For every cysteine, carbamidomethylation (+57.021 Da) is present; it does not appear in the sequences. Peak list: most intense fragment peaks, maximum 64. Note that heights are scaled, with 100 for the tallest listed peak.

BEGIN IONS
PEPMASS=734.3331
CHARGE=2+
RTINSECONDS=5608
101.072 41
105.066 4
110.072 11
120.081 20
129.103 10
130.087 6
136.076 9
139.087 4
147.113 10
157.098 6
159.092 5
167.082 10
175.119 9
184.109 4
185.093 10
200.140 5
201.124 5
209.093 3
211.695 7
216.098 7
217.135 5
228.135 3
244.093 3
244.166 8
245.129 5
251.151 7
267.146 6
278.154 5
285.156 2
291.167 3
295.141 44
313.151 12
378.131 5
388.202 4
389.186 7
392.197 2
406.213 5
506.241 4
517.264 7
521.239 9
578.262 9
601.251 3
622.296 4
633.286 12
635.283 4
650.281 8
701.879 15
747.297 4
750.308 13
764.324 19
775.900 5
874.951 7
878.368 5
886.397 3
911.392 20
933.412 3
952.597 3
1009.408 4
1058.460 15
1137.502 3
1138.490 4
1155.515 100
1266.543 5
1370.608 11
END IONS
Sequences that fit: {"PSQPFFNEDQMK": "near certain"}
PTMs: none | Elemental formula: C65H94N16O21S | Monoisotopic mass: 1466.6500 Da | Precursor error: +1.1 ppm | Species: Homo sapiens | Residues the ladder does not order: none
Labelled peaks:
| m/z | ion |
|---|---|
| 101.07 | imm(Q) |
| 120.08 | imm(F) |
| 129.10 | y1-H2O+ |
| 130.09 | y1-NH3+ |
| 147.11 | y1+ |
| 157.10 | a2+ |
| 167.08 | b2-H2O+ |
| 185.09 | b2+ |
| 216.10 | int SQ |
| 217.14 | int PF-CO |
| 244.09 | int NE |
| 245.13 | int PF |
| 278.15 | y2+ |
| 285.16 | a3+ |
| 295.14 | b3-H2O+ |
| 313.15 | b3+ |
| 388.20 | y3-H2O+ |
| 389.19 | y3-NH3+ |
| 392.20 | b4-H2O+ |
| 406.21 | y3+ |
| 506.24 | int PFFN |
| 521.24 | y4+ |
| 578.26 | y9++ |
| 633.29 | y10-H2O++ |
| 635.28 | int PFFNE |
| 650.28 | y5+ |
| 747.30 | y6-NH3+ |
| 750.31 | int PFFNED |
| 764.32 | y6+ |
| 911.39 | y7+ |
| 1058.46 | y8+ |
| 1137.50 | y9-H2O+ |
| 1138.49 | y9-NH3+ |
| 1155.52 | y9+ |
| 1266.54 | y10-NH3+ |
| 1370.61 | y11+ |

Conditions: Sampled organism(s): Homo sapiens. The sample: material: stimulated saliva; extract: LysC and trypsin digest; method: nano-LC C18 reversed phase, Q Exactive HF, top12 DDA HCD. Precursor fragmentation: HCD.